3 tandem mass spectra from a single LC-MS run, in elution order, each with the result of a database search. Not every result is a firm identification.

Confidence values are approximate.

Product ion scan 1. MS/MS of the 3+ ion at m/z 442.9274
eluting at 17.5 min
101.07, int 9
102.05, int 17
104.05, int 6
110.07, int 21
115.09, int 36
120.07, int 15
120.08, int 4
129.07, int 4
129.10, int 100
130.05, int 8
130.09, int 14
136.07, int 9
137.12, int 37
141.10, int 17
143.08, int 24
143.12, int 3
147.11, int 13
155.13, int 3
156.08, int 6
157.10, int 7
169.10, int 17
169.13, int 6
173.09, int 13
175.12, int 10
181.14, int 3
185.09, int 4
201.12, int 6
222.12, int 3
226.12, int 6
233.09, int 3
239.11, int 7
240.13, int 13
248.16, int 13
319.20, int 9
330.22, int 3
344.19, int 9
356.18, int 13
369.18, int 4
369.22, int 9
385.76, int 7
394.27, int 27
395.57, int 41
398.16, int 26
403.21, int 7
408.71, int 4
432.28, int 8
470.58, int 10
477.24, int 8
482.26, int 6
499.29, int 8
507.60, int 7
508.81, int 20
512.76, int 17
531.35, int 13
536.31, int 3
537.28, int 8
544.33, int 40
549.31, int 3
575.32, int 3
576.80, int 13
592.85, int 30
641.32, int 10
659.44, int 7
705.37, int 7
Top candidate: AAPAGGDKKVIATK
Reliability: very high
Other contenders: nothing close
From protein: Y-box-binding protein 1 (YBX1, P67809)
Ions assigned:
147.11  y1+
248.16  y2+
319.20  y3+
432.28  y4+
531.35  y5+
659.44  y6+
330.22  y6++
394.27  y7++
508.81  y10++
544.33  y11++
592.85  y12++
395.57  y12+++
143.08  b2+
240.13  b3+
129.10  y1-H2O+
130.09  y1-NH3+
385.76  y7-NH3++
222.12  b3-H2O+
115.09  a2+
226.12  internal-PAG
398.16  internal-PAGGD

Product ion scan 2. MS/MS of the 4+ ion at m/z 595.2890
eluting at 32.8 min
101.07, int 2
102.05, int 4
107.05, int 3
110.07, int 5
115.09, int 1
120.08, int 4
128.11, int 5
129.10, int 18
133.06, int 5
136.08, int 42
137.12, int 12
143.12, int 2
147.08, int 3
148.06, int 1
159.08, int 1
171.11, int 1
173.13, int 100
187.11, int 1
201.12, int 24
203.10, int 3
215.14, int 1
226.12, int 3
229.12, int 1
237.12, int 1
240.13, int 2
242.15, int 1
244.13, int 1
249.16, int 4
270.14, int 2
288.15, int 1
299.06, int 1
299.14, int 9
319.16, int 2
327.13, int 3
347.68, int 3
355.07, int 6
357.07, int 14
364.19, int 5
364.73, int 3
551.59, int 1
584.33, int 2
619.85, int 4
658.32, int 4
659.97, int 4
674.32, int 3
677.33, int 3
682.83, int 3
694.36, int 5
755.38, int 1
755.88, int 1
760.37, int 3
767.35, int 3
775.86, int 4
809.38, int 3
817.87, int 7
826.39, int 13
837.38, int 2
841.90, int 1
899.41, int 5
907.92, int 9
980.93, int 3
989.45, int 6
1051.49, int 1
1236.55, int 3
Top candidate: SISLYYTGEKGQNQDYRGGKN
Reliability: very high
Other contenders: nothing close
From protein: Nucleolin (NCL, P19338)
Ions assigned:
133.06  y1+
694.36  y6+
347.68  y6++
809.38  y7+
1051.49  y9+
1236.55  y11+
682.83  y12++
775.86  y14++
826.39  y15++
907.92  y16++
989.45  y17++
659.97  y17+++
201.12  b2+
288.15  b3+
244.13  y2-NH3+
677.33  y6-NH3+
674.32  y12-NH3++
767.35  y14-NH3++
817.87  y15-NH3++
899.41  y16-NH3++
980.93  y17-NH3++
270.14  b3-H2O+
173.13  a2+
159.08  internal-TG
299.14  internal-YY-CO
327.13  internal-YY
364.19  internal-SLY
101.07  imm Q
102.05  imm E
136.08  imm Y

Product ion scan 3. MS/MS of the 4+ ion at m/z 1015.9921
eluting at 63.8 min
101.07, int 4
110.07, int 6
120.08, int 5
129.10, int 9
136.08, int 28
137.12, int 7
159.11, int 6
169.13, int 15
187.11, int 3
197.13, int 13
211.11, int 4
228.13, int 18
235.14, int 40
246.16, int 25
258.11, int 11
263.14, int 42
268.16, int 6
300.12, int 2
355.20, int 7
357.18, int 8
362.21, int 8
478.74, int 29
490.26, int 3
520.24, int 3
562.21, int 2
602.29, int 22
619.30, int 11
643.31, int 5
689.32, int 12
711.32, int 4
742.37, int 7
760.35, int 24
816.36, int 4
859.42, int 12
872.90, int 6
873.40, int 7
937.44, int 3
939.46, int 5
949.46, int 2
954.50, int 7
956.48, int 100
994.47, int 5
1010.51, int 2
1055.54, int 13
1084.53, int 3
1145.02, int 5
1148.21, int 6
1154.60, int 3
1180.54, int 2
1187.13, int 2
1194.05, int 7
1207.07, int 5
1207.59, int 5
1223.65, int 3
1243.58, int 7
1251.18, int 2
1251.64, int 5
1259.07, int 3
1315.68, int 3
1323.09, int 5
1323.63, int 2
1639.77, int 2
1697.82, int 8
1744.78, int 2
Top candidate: YVVQEPGDYEVSVKFNEEHIPDSPFVVPVASPSGDAR via the M+1 peak
Reliability: moderate
Other contenders: YVVQEPGDYEVSVKFN[Deamidated]EEHIPDSPFVVPVASPSGDAR - very low
From protein: Filamin-A (FLNA, P21333)
Ions assigned for the first candidate:
246.16  y2+
602.29  y6+
689.32  y7+
760.35  y8+
859.42  y9+
956.48  y10+
478.74  y10++
1055.54  y11+
1154.60  y12+
263.14  b2+
362.21  b3+
490.26  b4+
619.30  b5+
939.46  y10-NH3+
1323.09  b23-NH3++
235.14  a2+
159.11  internal-VS-CO
169.13  internal-VP-CO
187.11  internal-VS
197.13  internal-VP
228.13  internal-VQ
258.11  internal-QE
268.16  internal-PVA
300.12  internal-PDS
355.20  internal-PVAS
357.18  internal-VQE
562.21  internal-PGDYE
643.31  internal-PDSPFV
101.07  imm Q
110.07  imm H
120.08  imm F
136.08  imm Y

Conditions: Organism: Homo sapiens. Experimental condition: material: cell lysate; method: SILAC, Q Exactive; silac pair: MCF-10A vs MCF-7. Fragmented using HCD.